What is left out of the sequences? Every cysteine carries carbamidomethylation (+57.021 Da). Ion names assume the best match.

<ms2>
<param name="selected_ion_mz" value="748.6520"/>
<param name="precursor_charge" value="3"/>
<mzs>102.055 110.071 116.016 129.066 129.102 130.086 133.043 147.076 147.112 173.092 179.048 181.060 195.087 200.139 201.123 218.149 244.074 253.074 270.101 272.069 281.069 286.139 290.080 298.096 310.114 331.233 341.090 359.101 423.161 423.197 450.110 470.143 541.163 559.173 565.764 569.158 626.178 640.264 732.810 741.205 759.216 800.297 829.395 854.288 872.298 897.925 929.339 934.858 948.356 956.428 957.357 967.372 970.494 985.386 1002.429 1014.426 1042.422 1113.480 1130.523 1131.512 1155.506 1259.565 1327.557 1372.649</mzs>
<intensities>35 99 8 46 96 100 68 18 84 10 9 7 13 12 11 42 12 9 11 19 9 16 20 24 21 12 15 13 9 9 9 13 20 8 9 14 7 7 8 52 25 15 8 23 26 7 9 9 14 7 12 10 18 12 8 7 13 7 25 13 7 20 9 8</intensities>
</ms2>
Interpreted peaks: [(147.112, "y1"), (218.149, "y2"), (331.233, "y3"), (970.494, "y9"), (1130.523, "y10"), (565.764, "y10²⁺"), (1259.565, "y11"), (1372.649, "y12"), (829.395, "y15²⁺"), (897.925, "y16²⁺"), (290.080, "b2"), (450.110, "b3"), (759.216, "b6"), (872.298, "b7"), (985.386, "b8"), (957.357, "b16²⁺"), (129.102, "y1-H2O"), (130.086, "y1-NH3"), (200.139, "y2-H2O"), (201.123, "y2-NH3"), (272.069, "b2-H2O"), (569.158, "b4-H2O"), (626.178, "b5-H2O"), (741.205, "b6-H2O"), (854.288, "b7-H2O"), (967.372, "b8-H2O"), (948.356, "b16-H2O²⁺"), (102.055, "a1"), (195.087, "int(HG)"), (270.101, "int(CH-CO)"), (286.139, "int(GDL)"), (298.096, "int(CH)"), (310.114, "int(HGD)"), (423.197, "int(HGDL)"), (470.143, "int(CHGD)"), (110.071, "imm H"), (133.043, "imm C(cam)")]
Likeliest peptide: ECCHGDLLECAD(-18.01)DRAELAK
P(correct): 40%
Could also be: ECCHGDLLECADD(-18.01)RAELAK [40%]; ECCHGDLLECADDRAE(-18.01)LAK [5%]
The peaks do not settle the modification site.
From protein: Albumin (Alb, P02770) | Residues: 268-286 | Taxon: Rattus norvegicus | Precursor neutral mass: 2242.934 Da

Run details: Sample species: Rattus norvegicus. The digestion used trypsin.